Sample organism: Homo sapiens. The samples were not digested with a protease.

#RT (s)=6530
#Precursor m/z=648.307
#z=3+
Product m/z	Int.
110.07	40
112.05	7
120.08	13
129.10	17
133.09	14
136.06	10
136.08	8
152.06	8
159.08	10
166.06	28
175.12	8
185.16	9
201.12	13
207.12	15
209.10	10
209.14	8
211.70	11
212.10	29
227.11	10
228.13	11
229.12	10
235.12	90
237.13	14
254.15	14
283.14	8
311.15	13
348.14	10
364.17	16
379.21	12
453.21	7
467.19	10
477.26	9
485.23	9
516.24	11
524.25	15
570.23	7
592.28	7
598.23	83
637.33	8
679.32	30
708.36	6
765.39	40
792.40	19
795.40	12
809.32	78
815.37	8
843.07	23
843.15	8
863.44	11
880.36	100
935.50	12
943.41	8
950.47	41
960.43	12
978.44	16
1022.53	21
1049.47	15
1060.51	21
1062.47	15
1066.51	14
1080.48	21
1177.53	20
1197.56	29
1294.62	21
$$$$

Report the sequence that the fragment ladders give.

The precursor has m/z 648.307 and charge 3+, which gives a neutral mass of 1941.899 Da.

The y ladder begins at 19.018 (water plus a proton) and is read from the C-terminus:
y2 227.11: +208.09 = a gap, perhaps A + H
y3 364.17: +137.06 = H
y4 477.26: +113.09 = L/I
y5 592.28: +115.02 = D
y6 679.32: +87.04 = S
y7 792.40: +113.08 = L/I
y8 863.44: +71.04 = A
y9 950.47: +87.03 = S
Subtracting the last y ion from MH+: 992.44 = a stretch that the mass alone does not identify

b ladder as read from the N-terminus, with a proton (1.007) as the base:
b2 237.13: +236.12 = a gap, perhaps H + V
b4 467.19: +230.06 = a gap consistent with D + D
b5 598.23: +131.04 = M
b7 809.32: +211.09 = a gap, perhaps N + P
b8 880.36: +71.04 = A
b10 1080.48: +200.12 = a gap, perhaps L/I + S, or T + V

b 880.36 plus y 950.47 differs from the neutral mass plus two protons by 113.08 = L/I

These singly charged ions give only part of the sequence: {236.12}{230.06}M{211.09}ALSALSDLH{208.09}. Leu and Ile weigh the same, so both are written L.

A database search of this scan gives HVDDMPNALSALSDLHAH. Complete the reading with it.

The gap of 236.12 is HV, calculated 236.127.
The gap of 230.06 is DD, calculated 230.054.
The gap of 211.09 is PN, calculated 211.096.
The gap of 208.09 is AH, calculated 208.096.
Whole peptide: calculated 1941.900 Da, measured 1941.899.

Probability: 99%
Ions assigned: 227.11 y2; 364.17 y3; 477.26 y4; 592.28 y5; 679.32 y6; 792.40 y7; 863.44 y8; 950.47 y9; 237.13 b2; 467.19 b4; 598.23 b5; 348.14 b6++; 809.32 b7; 880.36 b8; 1080.48 b10; 209.10 y2-H2O; 1062.47 b10-H2O; 209.14 a2; 570.23 a5; 201.12 LS internal; 212.10 PN internal; 229.12 DL internal; 283.14 PNA internal; 453.21 SDLH internal; 110.07 Imm-H
Likely also present: GTLSGIGTLDGFR, charge 2, m/z 647.34; its peaks: 159.08 b2; 175.12 y1; 379.21 y3; 708.36 y6; 765.39 y7; 935.50 y9; 1022.53 y10